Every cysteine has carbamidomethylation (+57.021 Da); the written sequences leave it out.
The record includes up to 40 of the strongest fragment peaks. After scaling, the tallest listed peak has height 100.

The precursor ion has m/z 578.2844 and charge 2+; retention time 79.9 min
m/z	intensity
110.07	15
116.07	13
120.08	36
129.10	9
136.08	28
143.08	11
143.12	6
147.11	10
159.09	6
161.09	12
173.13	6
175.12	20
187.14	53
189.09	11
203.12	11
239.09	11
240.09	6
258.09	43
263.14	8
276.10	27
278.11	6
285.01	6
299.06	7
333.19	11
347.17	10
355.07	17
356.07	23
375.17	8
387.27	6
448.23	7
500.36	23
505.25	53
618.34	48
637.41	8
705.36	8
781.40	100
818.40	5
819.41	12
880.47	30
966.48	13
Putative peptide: GSMVYLGSWR
Match confidence: very strong, 99%
Mods: none
Calculated monoisotopic mass: 1154.5543 Da
Error: -0.0 ppm
Bond coverage: 6 of 9
Protein: NADH-dehydrogenase (Ubiquinone) (A0A0F7SRV2)
Protein positions: 428-437
Observed mass: 1154.554 Da
Order taken from the database: G1-M3, S8-W9
Fragment matches: 781.40: y6 | 505.25: y4 | 618.34: y5 | 258.09: b3-H2O | 880.47: y7 | 136.08: Y immonium | 276.10: b3 | 175.12: y1 | 347.17: a4 | 263.14: internal VY | 375.17: b4 | 448.23: y3 | 159.09: W immonium

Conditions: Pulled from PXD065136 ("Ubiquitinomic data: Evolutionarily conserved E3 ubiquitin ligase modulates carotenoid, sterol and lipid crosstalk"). Organism(s): Phaffia rhodozyma. The sample: strain: CBS 6938; material: cells; time: 12 h culture; extract: K-ε-GG ubiquitin remnant peptide enrichment. Enzymatic digestion was performed using trypsin. Note that the data were acquired on Q Exactive HF-X with HCD fragmentation.